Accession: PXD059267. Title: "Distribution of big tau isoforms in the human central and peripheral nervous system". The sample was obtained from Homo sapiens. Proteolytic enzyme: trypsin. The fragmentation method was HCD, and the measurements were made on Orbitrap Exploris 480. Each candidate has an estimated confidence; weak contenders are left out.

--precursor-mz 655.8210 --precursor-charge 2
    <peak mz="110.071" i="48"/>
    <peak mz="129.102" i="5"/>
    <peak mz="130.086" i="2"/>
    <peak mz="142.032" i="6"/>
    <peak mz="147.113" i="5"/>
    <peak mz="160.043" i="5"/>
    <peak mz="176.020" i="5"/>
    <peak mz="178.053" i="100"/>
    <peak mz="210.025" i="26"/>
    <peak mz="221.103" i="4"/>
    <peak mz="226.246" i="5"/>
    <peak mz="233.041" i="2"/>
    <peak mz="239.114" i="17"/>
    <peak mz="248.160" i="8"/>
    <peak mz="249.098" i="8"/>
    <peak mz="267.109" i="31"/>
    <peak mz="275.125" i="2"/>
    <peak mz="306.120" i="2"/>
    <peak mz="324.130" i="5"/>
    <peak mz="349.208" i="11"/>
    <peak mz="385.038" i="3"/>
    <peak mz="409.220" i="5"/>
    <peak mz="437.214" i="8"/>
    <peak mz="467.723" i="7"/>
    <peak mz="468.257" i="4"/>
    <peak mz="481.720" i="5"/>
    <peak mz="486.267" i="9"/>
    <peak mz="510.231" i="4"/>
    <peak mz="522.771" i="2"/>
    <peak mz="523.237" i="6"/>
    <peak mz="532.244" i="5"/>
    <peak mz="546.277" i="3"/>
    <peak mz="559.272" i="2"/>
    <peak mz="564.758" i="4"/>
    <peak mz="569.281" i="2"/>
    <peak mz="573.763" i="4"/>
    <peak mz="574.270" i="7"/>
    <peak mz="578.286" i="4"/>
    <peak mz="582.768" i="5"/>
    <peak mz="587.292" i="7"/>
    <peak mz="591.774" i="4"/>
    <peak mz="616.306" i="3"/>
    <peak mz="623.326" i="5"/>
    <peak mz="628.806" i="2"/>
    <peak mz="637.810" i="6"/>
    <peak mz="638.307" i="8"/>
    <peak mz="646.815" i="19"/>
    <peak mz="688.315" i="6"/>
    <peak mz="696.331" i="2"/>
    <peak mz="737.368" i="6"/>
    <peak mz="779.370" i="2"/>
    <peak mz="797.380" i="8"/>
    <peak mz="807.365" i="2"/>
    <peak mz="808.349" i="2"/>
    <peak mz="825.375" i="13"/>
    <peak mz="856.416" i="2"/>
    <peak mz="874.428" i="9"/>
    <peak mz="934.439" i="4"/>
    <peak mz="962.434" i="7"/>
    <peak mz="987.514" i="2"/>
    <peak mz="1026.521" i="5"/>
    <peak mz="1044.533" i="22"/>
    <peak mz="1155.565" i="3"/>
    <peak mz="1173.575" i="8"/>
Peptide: HEGLHNHHTTK (secure, 99%)
Monoisotopic mass: 1309.6276 Da
Mass error: -0.1 ppm
Explained intensity: 63%
Bond coverage: 10 of 10
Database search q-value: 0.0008
Neutral mass: 1309.627 Da
Residues whose order the peaks leave open: none
Peak labels: 110.071 = immonium H, 267.109 = b2, 1044.533 = y9, 646.815 = p-H2O 2+, 239.114 = a2, 825.375 = b7, 349.208 = y3, 874.428 = y7, 486.267 = y4, 249.098 = b2-H2O, 437.214 = b4, 1173.575 = y10, 248.160 = y2, 797.380 = a7, 587.292 = y10 2+, 962.434 = b8, 574.270 = b5, 688.315 = b6, 737.368 = y6, 523.237 = b9-H2O 2+, 147.113 = y1, 623.326 = y5, 582.768 = b10 2+, 409.220 = a4, 481.720 = b8 2+, 1026.521 = y9-H2O, 324.130 = b3, 532.244 = b9 2+, 129.102 = y1-H2O, 578.286 = y10-H2O 2+, 573.763 = b10-H2O 2+, 934.439 = a8, 468.257 = y4-H2O, 546.277 = a5, 1155.565 = y10-H2O, 306.120 = b3-H2O, 522.771 = y9 2+, 807.365 = b7-H2O, 275.125 = internal HH, 987.514 = y8, 130.086 = y1-NH3, 856.416 = y7-H2O, 808.349 = b7-NH3